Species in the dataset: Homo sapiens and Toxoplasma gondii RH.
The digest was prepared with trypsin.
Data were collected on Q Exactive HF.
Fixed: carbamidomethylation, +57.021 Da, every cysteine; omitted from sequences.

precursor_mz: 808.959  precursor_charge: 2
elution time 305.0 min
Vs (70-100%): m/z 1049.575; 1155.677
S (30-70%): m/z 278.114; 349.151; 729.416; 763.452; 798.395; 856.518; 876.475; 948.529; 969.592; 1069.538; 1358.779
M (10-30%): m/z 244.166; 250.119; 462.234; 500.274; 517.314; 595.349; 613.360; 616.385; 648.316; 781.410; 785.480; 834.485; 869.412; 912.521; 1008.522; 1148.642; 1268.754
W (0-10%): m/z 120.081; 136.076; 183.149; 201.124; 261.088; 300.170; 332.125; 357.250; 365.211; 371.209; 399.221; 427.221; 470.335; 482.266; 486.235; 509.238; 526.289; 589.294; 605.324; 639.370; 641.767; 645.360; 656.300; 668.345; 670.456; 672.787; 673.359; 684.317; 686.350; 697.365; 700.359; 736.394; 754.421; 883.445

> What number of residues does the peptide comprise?
Number of residues: 14.

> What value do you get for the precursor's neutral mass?
Applying (m/z − 1.00728) × 2 yields 1615.903 Da.

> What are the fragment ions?
244.17,y2
357.25,y3
470.34,y4
670.46,y6
785.48,y7
856.52,y8
969.59,y9
1155.68,y10
1268.75,y11
278.11,b2
349.15,b3
462.23,b4
648.32,b5
261.09,b2-NH3
332.13,b3-NH3
250.12,a2
371.21,internal AIW
486.24,internal WLAD
136.08,imm Y

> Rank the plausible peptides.
NYAIWLADTVLLPK (prob. 0.99)

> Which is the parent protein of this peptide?
FACT complex subunit (BN1205_052330, A0A125YHC5, Toxoplasma gondii), residues 473 to 486.

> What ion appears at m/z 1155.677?
Identity of m/z 1155.677: y10 - the last 10 residues (WLADTVLLPK), charge 1+.

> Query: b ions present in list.
b2, b3, b4 and b5.